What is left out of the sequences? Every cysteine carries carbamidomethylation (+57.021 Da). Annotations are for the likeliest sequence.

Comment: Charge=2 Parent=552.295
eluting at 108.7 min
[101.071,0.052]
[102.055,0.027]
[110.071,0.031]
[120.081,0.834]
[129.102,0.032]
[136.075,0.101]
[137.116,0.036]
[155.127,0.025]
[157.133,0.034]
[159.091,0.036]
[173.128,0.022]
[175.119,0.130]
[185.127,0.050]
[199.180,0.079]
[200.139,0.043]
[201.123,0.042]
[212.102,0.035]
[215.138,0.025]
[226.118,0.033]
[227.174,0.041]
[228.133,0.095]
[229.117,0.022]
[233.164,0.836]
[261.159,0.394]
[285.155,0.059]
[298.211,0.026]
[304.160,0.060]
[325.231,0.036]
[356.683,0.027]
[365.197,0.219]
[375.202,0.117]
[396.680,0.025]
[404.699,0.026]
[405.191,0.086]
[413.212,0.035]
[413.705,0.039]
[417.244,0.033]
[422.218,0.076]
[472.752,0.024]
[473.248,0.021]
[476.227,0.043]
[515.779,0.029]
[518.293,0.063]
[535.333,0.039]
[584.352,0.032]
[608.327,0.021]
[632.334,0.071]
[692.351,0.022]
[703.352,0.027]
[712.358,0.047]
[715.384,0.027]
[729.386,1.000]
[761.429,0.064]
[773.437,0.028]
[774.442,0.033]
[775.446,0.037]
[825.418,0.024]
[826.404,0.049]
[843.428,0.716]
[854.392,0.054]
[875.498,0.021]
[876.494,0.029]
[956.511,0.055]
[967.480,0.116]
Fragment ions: y1 +R (175.119), y2 +E (304.160), y3 +L (417.244), y4 +T (518.293), y5 +N (632.334), y6 +P (729.386), y6²⁺ (365.197), y7 +N (843.428), y7²⁺ (422.218), y8 +L (956.511), b2 +FL (261.159), b3 +N (375.202), y6-NH3 (712.358), y6-NH3²⁺ (356.683), y7-H2O (825.418), y7-NH3 (826.404), y7-H2O²⁺ (413.212), y7-NH3²⁺ (413.705), a2 (233.164), int(LN-CO) (200.139), int(NP) (212.102), int(TL) (215.138), int(LN) (228.133), imm(E) (102.055), imm(F) (120.081)
Candidates: {"FLNPNTLER": "firm, 99%"}
Chemical formula: C49H78N14O15; Monoisotopic mass: 1102.5771 Da; Observed mass: 1102.575 Da; Residues whose order the peaks leave open: none

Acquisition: The sample was prepared from Homo sapiens. Fragmented using HCD.